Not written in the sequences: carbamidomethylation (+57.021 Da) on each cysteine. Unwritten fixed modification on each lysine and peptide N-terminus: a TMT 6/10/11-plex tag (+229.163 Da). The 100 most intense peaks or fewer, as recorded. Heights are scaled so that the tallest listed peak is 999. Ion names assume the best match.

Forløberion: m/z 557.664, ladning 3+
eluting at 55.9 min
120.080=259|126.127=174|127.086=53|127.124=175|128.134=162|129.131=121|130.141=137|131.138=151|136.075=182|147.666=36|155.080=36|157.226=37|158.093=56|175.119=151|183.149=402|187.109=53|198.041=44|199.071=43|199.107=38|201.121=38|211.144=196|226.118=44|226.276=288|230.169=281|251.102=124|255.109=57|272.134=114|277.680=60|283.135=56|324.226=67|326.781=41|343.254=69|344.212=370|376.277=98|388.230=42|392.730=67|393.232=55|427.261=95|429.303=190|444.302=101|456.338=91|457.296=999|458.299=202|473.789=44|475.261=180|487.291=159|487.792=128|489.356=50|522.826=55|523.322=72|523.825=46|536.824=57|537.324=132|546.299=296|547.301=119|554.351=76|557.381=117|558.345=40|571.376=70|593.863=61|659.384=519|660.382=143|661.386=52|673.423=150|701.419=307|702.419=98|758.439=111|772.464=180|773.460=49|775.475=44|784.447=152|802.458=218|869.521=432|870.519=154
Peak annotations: 120.080 F immonium, 126.127 reporter, 127.124 reporter, 128.134 reporter, 129.131 reporter, 130.141 reporter, 131.138 reporter, 158.093 y1-NH3, 175.119 y1, 183.149 int LP-CO, 187.109 int SV, 199.107 int TP, 211.144 int LP, 230.169 whole tag, 272.134 y2-NH3, 324.226 int PIL, 344.212 b1, 388.230 y3, 429.303 a2, 457.296 b2, 458.299 b2 isotope, 475.261 y4, 537.324 b3-NH3, 546.299 y5, 547.301 y5 isotope, 554.351 b3, 659.384 y6, 660.382 y6 isotope, 661.386 y6 2nd isotope, 673.423 a4, 701.419 b4, 702.419 b4 isotope, 772.464 y7, 784.447 b5-H2O, 802.458 b5, 869.521 y8, 870.519 y8 isotope
Hits:
* NLPFTPILASVNR (prob. 0.99)
Chemical formula: C74[13C]4H128N19[15N]O20
Theoretical neutral mass: 1669.9718 Da
From protein: Choline transporter-like protein 1 (SLC44A1, Q8WWI5)
Position in protein: 422-434
Taxon: Homo sapiens
Order taken from the database: V11-N12

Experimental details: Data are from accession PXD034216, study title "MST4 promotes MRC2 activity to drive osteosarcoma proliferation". The material is from Homo sapiens. Sample details: strain: SaOS-2; material: osteosarcoma cells; tmt mix: MST4 overexpression and empty vector control, three replicates each. Proteins were proteolysed with trypsin. Measured on Orbitrap Fusion (HCD).